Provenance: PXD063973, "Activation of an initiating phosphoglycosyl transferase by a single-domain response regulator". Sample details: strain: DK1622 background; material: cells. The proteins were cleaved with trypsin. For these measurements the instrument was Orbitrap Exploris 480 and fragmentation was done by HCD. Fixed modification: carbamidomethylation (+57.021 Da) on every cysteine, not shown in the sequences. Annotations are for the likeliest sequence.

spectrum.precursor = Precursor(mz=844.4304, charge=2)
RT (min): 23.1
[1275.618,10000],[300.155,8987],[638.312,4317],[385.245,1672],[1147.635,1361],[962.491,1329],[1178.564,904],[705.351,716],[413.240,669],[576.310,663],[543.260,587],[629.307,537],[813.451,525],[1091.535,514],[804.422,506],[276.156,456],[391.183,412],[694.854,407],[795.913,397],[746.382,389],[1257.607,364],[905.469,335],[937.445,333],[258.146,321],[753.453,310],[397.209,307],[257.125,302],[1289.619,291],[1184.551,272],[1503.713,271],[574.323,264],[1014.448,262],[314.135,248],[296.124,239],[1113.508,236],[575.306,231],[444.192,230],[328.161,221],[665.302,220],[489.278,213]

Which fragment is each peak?
489.28 y4, 576.31 y5 +S, 705.35 y6 +E, 804.42 y7 +V, 905.47 y8 +T, 962.49 y9 +G, 1091.54 y10 +E, 1178.56 y11 +S, 1275.62 y12 +P, 638.31 y12^2, 694.85 y13^2 +I, 300.16 b3 +ALD, 413.24 b4 +I, 1257.61 y12-H2O, 629.31 y12-H2O^2, 385.25 a4, 258.15 internal GTV, 296.12 internal PSE-H2O, 314.14 internal PSE

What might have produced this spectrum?
  ALDIPSEGTVESSVQR (0.99)
Probable second peptide in the scan: ANAAAHEWYVAIDEK [z=2] - 257.13 b3, 276.16 y2, 328.16 b4, 391.18 y3, 575.31 y5, 665.30 b7, 1014.45 b9, 1113.51 b10, 1184.55 b11, 1289.62 y10